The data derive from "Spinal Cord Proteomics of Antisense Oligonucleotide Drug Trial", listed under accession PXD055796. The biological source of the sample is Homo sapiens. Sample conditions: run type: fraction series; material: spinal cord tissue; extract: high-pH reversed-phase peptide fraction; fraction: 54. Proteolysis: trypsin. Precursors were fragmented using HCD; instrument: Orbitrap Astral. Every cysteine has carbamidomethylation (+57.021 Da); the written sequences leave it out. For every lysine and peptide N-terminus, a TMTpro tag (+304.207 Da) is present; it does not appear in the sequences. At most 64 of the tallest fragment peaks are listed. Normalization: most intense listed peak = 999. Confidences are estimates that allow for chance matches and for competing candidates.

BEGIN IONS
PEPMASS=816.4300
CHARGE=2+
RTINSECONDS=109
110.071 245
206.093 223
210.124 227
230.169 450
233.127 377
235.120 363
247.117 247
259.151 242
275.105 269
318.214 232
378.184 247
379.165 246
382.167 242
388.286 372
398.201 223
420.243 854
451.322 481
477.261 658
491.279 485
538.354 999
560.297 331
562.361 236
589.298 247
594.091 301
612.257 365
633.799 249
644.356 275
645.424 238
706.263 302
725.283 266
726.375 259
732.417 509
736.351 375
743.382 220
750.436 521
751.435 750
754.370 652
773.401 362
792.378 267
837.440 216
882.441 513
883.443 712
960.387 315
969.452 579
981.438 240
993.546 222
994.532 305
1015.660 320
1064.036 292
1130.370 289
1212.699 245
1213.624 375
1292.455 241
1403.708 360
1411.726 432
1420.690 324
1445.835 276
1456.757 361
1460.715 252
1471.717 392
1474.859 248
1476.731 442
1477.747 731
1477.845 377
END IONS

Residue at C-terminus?
Lysine [K].

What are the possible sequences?
DGYNQPDSK
Confidence: 0.99

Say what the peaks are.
{"y1": 451.322, "y2": 538.354, "y4": 750.436, "b1": 420.243, "b2": 477.261, "b4": 754.370, "b5": 882.441, "y4-H2O": 732.417, "b4-H2O": 736.351, "a4": 726.375}

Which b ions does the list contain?
b1, b2, b4 and b5.

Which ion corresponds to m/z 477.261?
At m/z 477.261: b2, corresponding to the first 2 residues (DG), charge 1+.

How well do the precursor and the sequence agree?
By calculation the m/z is 816.4297, which means an error of +0.4 ppm.

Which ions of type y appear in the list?
y1, y2 and y4.